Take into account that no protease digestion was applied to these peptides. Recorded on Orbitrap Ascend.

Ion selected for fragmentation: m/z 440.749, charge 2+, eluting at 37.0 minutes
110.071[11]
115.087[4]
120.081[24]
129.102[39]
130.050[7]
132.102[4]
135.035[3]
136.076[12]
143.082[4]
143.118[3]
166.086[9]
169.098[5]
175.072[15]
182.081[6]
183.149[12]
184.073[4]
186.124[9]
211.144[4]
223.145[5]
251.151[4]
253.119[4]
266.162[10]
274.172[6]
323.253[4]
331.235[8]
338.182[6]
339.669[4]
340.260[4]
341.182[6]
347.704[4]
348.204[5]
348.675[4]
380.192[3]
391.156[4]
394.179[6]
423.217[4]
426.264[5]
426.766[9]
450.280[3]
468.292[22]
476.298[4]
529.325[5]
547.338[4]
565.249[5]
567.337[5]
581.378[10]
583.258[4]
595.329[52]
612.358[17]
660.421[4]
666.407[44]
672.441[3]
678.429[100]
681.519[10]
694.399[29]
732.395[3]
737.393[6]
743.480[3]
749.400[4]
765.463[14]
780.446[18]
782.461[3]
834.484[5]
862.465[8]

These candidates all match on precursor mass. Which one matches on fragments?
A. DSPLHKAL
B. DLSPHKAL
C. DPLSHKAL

Choose A, DSPLHKAL.

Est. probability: 0.99
Fragment ions:
| m/z | ion |
|---|---|
| 110.071 | imm. H |
| 132.102 | y1 |
| 175.072 | a2 |
| 331.235 | y3 |
| 348.204 | internal-PLH |
| 450.280 | y4-H2O |
| 468.292 | y4 |
| 476.298 | internal-PLHK |
| 547.338 | internal-PLHKA |
| 581.378 | y5 |
| 678.429 | y6 |
| 749.400 | b7 |
| 765.463 | y7 |